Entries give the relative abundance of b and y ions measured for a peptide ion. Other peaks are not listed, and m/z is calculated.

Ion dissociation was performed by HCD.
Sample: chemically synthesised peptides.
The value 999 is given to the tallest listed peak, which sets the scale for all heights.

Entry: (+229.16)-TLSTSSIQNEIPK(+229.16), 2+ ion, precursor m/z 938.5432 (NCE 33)
{331.2179, 100} [b(1)]
{376.2757, 70} [y(1)]
{444.3019, 90} [b(2)]
{473.3285, 999} [y(2)]
{531.3340, 70} [b(3)]
{586.4125, 80} [y(3)]
{632.3817, 40} [b(4)]
{715.4551, 20} [y(4)]
{719.4137, 50} [b(5)]
{806.4457, 80} [b(6)]
{829.4981, 30} [y(5)]
{919.5298, 70} [b(7)]
{957.5566, 30} [y(6)]
{1047.5884, 50} [b(8)]
{1070.6407, 10} [y(7)]
{1157.6727, 10} [y(8)]
{1161.6312, 30} [b(9)]
{1244.7048, 20} [y(9)]
{1290.6738, 120} [b(10)]
{1403.7579, 90} [b(11)]
{1432.7845, 10} [y(11)]

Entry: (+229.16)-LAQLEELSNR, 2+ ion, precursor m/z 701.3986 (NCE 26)
{175.1190, 430} [y(1)]
{289.1619, 70} [y(2)]
{343.2543, 859} [b(1)]
{376.1939, 130} [y(3)]
{414.2914, 490} [b(2)]
{489.2780, 769} [y(4)]
{542.3500, 390} [b(3)]
{618.3206, 569} [y(5)]
{655.4340, 310} [b(4)]
{747.3632, 220} [y(6)]
{784.4766, 749} [b(5)]
{860.4472, 270} [y(7)]
{913.5192, 889} [b(6)]
{988.5058, 310} [y(8)]
{1026.6033, 350} [b(7)]
{1059.5430, 999} [y(9)]
{1113.6353, 180} [b(8)]
{1227.6782, 220} [b(9)]

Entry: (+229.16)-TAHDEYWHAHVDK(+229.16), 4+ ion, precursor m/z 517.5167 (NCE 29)
{270.1606, 639} [b(3)++]
{295.6892, 40} [y(3)++]
{312.5135, 30} [y(6)+++]
{327.6741, 899} [b(4)++]
{331.2179, 60} [b(1)]
{364.2186, 599} [y(4)++]
{374.5400, 20} [y(7)+++]
{376.2757, 500} [y(1)]
{392.1954, 749} [b(5)++]
{399.7372, 220} [y(5)++]
{402.2550, 829} [b(2)]
{423.8665, 100} [b(8)+++]
{428.8944, 40} [y(8)+++]
{447.5456, 60} [b(9)+++]
{468.2667, 320} [y(6)++]
{473.7270, 290} [b(6)++]
{491.3027, 999} [y(2)]
{493.2319, 330} [b(10)+++]
{510.2509, 70} [y(10)+++]
{526.2546, 40} [b(11)+++]
{539.3139, 150} [b(3)]
{555.9372, 50} [y(11)+++]
{561.3063, 380} [y(7)++]
{564.5970, 70} [b(12)+++]
{566.7667, 100} [b(7)++]
{590.3711, 879} [y(3)]
{635.2961, 430} [b(8)++]
{642.8380, 430} [y(8)++]
{654.3409, 130} [b(4)]
{670.8147, 490} [b(9)++]
{707.3593, 400} [y(9)++]
{727.4300, 410} [y(4)]
{739.3442, 130} [b(10)++]
{764.8727, 639} [y(10)++]
{783.3834, 110} [b(5)]
{798.4671, 260} [y(5)]
{935.5260, 40} [y(6)]
{946.4468, 160} [b(6)]
{1132.5261, 220} [b(7)]

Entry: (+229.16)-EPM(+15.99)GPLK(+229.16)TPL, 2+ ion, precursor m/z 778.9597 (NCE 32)
{229.1547, 80} [y(2)]
{330.2024, 40} [y(3)]
{359.2128, 999} [b(1)]
{456.2656, 30} [b(2)]
{477.8129, 20} [y(7)++]
{599.8570, 380} [y(9)++]
{603.3010, 30} [b(3)]
{614.3622, 260} [b(7)++]
{660.3224, 30} [b(4)]
{664.8860, 599} [b(8)++]
{687.4603, 80} [y(4)]
{713.4124, 20} [b(9)++]
{870.4592, 20} [b(6)]
{897.5970, 60} [y(6)]
{954.6185, 110} [y(7)]
{1101.6539, 10} [y(8)]
{1198.7067, 230} [y(9)]
{1328.7648, 20} [b(8)]

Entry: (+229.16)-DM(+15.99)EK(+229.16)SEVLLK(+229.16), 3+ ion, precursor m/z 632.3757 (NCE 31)
{345.1971, 531} [b(1)]
{376.2757, 617} [y(1)]
{489.3598, 574} [y(2)]
{489.7702, 170} [b(4)++]
{533.2862, 191} [b(5)++]
{597.8075, 999} [b(6)++]
{602.4438, 638} [y(3)]
{621.2751, 170} [b(3)]
{637.9260, 595} [y(7)++]
{647.3417, 744} [b(7)++]
{701.5123, 617} [y(4)]
{702.4473, 234} [y(8)++]
{703.8837, 701} [b(8)++]
{760.4257, 404} [b(9)++]
{775.9650, 553} [y(9)++]
{830.5549, 191} [y(5)]
{917.5869, 255} [y(6)]
{1519.8442, 64} [b(9)]

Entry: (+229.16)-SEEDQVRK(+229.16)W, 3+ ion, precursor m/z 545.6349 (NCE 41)
{317.2022, 90} [b(1)]
{409.2659, 30} [y(4)++]
{446.2448, 260} [b(2)]
{473.2952, 390} [y(5)++]
{530.8087, 90} [y(6)++]
{537.2749, 80} [b(7)++]
{562.3550, 380} [y(2)]
{575.2874, 310} [b(3)]
{595.3300, 70} [y(7)++]
{659.8513, 80} [y(8)++]
{690.3144, 999} [b(4)]
{818.3729, 310} [b(5)]
{917.4413, 70} [b(6)]
{1073.5425, 30} [b(7)]

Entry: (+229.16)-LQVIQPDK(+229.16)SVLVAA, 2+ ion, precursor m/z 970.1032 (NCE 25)
{343.2543, 80} [b(1)]
{471.3128, 70} [b(2)]
{570.3813, 100} [b(3)]
{683.4653, 100} [b(4)]
{690.9344, 30} [b(8)++]
{734.4504, 40} [b(9)++]
{734.9504, 20} [y(12)++]
{783.9846, 240} [b(10)++]
{811.5239, 200} [b(5)]
{840.5267, 430} [b(11)++]
{890.0609, 999} [b(12)++]
{916.6029, 120} [y(7)]
{925.5794, 589} [b(13)++]
{1023.6036, 120} [b(7)]
{1128.6826, 170} [y(9)]
{1256.7412, 60} [y(10)]
{1369.8252, 40} [y(11)]
{1468.8937, 20} [y(12)]

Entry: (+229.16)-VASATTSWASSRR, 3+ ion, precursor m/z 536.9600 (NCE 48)
{166.1137, 20} [y(2)++]
{175.1190, 959} [y(1)]
{209.6297, 20} [y(3)++]
{253.1457, 20} [y(4)++]
{288.6642, 50} [y(5)++]
{329.2386, 480} [b(1)]
{331.2201, 30} [y(2)]
{381.7039, 40} [y(6)++]
{400.2757, 559} [b(2)]
{418.2521, 20} [y(3)]
{425.2199, 40} [y(7)++]
{475.7438, 20} [y(8)++]
{487.3078, 999} [b(3)]
{505.2841, 60} [y(4)]
{526.2676, 10} [y(9)++]
{558.3448, 539} [b(4)]
{561.7861, 20} [y(10)++]
{576.3212, 90} [y(5)]
{605.3022, 10} [y(11)++]
{640.8207, 30} [y(12)++]
{659.3926, 200} [b(5)]
{717.8806, 10} [b(12)++]
{760.4402, 60} [b(6)]
{762.4006, 20} [y(6)]
{847.4723, 40} [b(7)]
{849.4326, 20} [y(7)]

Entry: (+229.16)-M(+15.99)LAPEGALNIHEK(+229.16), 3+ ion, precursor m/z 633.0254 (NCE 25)
{321.6923, 599} [y(3)++]
{376.2757, 200} [y(1)]
{378.2343, 200} [y(4)++]
{435.2558, 200} [y(5)++]
{505.3183, 599} [y(2)]
{561.3268, 200} [b(3)]
{642.3773, 999} [y(3)]
{696.8790, 400} [b(11)++]
{761.4003, 200} [b(12)++]
{915.4807, 400} [b(7)]
{1142.6077, 200} [b(9)]

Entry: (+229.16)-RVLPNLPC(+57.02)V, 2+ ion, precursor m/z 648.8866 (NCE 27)
{278.1169, 90} [y(2)]
{375.1697, 999} [y(3)]
{386.2713, 40} [b(1)]
{405.2634, 70} [b(5)++]
{461.8054, 310} [b(6)++]
{485.3397, 30} [b(2)]
{488.2537, 70} [y(4)]
{510.3318, 220} [b(7)++]
{590.3471, 380} [b(8)++]
{598.4238, 220} [b(3)]
{699.3494, 140} [y(6)]
{809.5195, 100} [b(5)]
{812.4335, 20} [y(7)]
{922.6036, 549} [b(6)]

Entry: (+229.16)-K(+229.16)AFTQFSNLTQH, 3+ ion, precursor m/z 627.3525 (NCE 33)
{156.0768, 999} [y(1)]
{284.1353, 40} [y(2)]
{294.2177, 40} [b(1)++]
{329.7362, 50} [b(2)++]
{385.1830, 60} [y(3)]
{403.2704, 70} [b(3)++]
{453.7943, 80} [b(4)++]
{498.2671, 20} [y(4)]
{517.8236, 380} [b(5)++]
{587.4281, 50} [b(1)]
{591.3578, 300} [b(6)++]
{634.8738, 390} [b(7)++]
{658.4652, 20} [b(2)]
{691.8953, 939} [b(8)++]
{748.4373, 280} [b(9)++]
{798.9611, 140} [b(10)++]
{805.5336, 30} [b(3)]
{862.9904, 70} [b(11)++]
{906.5813, 20} [b(4)]
{1034.6399, 40} [b(5)]
{1181.7083, 10} [b(6)]
{1268.7404, 10} [b(7)]
{1382.7832, 10} [b(8)]

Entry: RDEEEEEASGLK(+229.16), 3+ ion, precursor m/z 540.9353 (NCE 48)
{272.1353, 170} [b(2)]
{376.2757, 999} [y(1)]
{401.1779, 170} [b(3)]
{489.3598, 210} [y(2)]
{530.2205, 260} [b(4)]
{546.3813, 300} [y(3)]
{633.4133, 200} [y(4)]
{659.2631, 320} [b(5)]
{704.4504, 30} [y(5)]
{788.3057, 270} [b(6)]
{917.3483, 120} [b(7)]
{1132.4388, 10} [b(10)]

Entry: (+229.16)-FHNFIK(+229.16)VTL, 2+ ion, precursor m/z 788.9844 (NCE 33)
{377.2386, 589} [b(1)]
{514.2975, 360} [b(2)]
{600.8687, 170} [y(8)++]
{623.3790, 999} [b(6)++]
{628.3405, 240} [b(3)]
{672.9133, 829} [b(7)++]
{689.4759, 290} [y(4)]
{723.4371, 549} [b(8)++]
{775.4089, 240} [b(4)]
{802.5599, 220} [y(5)]
{888.4929, 230} [b(5)]
{949.6284, 200} [y(6)]
{1063.6713, 310} [y(7)]
{1200.7302, 280} [y(8)]

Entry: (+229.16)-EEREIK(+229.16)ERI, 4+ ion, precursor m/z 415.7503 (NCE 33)
{132.1019, 30} [y(1)]
{288.2030, 110} [y(2)]
{322.6819, 140} [b(3)++]
{359.2128, 729} [b(1)]
{391.5819, 210} [y(7)+++]
{415.2519, 240} [b(6)+++]
{417.2456, 70} [y(3)]
{434.5961, 999} [y(8)+++]
{444.2974, 250} [y(5)++]
{458.2661, 529} [b(7)+++]
{488.2554, 170} [b(2)]
{508.8187, 330} [y(6)++]
{510.2998, 30} [b(8)+++]